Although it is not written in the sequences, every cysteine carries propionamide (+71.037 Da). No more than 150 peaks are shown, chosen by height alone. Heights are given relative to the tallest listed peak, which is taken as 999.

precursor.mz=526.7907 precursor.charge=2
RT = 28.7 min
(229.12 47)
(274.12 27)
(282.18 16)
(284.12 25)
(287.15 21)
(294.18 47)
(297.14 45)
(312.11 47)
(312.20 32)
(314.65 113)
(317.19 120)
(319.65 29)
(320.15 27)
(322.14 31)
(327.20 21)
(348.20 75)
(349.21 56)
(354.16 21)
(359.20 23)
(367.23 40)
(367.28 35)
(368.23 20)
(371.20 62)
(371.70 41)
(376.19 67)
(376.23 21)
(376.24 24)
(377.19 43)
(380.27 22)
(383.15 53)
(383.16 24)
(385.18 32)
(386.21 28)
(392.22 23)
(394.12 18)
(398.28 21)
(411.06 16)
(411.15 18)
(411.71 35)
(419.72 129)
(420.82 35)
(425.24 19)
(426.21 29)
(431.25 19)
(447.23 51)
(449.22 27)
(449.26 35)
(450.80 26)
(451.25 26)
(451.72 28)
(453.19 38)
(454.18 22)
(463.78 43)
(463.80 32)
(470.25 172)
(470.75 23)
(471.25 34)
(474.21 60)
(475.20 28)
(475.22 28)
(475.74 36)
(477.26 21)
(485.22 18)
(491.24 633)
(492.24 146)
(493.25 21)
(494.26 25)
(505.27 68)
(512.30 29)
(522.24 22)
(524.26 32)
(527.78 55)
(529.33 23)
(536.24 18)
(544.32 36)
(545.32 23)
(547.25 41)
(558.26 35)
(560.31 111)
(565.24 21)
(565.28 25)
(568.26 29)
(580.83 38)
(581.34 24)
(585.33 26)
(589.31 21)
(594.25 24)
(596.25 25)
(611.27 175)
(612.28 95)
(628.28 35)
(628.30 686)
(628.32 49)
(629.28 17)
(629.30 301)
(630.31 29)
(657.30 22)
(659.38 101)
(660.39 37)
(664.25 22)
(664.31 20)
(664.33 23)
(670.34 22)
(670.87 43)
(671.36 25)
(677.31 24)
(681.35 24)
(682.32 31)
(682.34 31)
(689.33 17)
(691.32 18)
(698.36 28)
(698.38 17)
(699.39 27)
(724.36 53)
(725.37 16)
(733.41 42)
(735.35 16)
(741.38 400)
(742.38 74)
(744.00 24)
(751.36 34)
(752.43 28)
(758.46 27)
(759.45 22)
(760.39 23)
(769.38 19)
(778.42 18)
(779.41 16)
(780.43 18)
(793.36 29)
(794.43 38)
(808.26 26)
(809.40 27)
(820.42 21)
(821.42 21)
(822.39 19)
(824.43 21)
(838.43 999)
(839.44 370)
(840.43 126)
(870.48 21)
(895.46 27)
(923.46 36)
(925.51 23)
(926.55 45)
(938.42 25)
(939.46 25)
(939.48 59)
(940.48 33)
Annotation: 317.19 is y(3), 491.24 is y(4), 628.30 is y(5), 314.65 is y(5)++, 741.38 is y(6), 371.20 is y(6)++, 838.43 is y(7), 419.72 is y(7)++, 939.48 is y(8), 470.25 is y(8)++, 312.20 is b(3), 474.21 is y(4)-NH3, 611.27 is y(5)-NH3, 724.36 is y(6)-NH3, 821.42 is y(7)-NH3, 294.18 is b(3)-H2O, 544.32 is b(5)-H2O, 312.11 is int HC, 348.20 is int PLH, 454.18 is int HCAA, 664.33 is int PLHCAA, 371.70 is y(6)++ isotope, 470.75 is y(8)++ isotope, 612.28 is y(5)-NH3 isotope, 629.30 is y(5) isotope, 630.31 is y(5) 2nd isotope, 725.37 is y(6)-NH3 isotope, 742.38 is y(6) isotope, 839.44 is y(7) isotope, 940.48 is y(8) isotope
Best candidate: LTPLHCAAR
How sure: 0.99
Modified residues: only the fixed ones | Chemical formula: C45H77N15O12S | Matched intensity: 57% | Residues whose order the peaks leave open: A7-R9

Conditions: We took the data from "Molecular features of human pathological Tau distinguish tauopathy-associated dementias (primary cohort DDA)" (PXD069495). The sample derives from Homo sapiens. Experimental condition: material: cerebral cortex; clinical group: chronic traumatic encephalopathy; extract: sarkosyl-insoluble fraction. The proteins had been digested by trypsin. Data were collected on timsTOF Pro.